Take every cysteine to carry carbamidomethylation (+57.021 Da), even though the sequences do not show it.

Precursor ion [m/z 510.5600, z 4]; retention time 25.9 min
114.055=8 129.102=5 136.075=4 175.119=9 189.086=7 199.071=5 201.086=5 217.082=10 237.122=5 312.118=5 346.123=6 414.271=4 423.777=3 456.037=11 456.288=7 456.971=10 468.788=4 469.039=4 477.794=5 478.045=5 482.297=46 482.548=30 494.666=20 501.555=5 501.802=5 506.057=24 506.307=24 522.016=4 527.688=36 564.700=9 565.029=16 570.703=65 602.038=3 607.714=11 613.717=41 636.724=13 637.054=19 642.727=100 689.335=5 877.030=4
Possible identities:
  [Acetyl]-ASEEVLKNRAIKKAKRR, probability 98%
Calculated mass: 2038.2123 Da; Error: -0.7 ppm; Intensity explained: 76%; Backbone bonds with an ion: 8 of 16
Identified fragments:
175.119: y(1)
414.271: y(10)+++
456.971: y(11)+++
494.666: y(12)+++
527.688: y(13)+++
570.703: y(14)+++
613.717: y(15)+++
642.727: y(16)+++
482.297: y(16)++++
114.055: b(1)
201.086: b(2)
312.118: b(3)-H2O
506.057: precursor-H2O++++
506.307: precursor-NH3++++
189.086: internal SE-CO
199.071: internal SE-H2O
217.082: internal SE
346.123: internal SEE
482.548: y(16)++++ iso1

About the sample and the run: Derived from Homo sapiens. Fragmentation mode: HCD.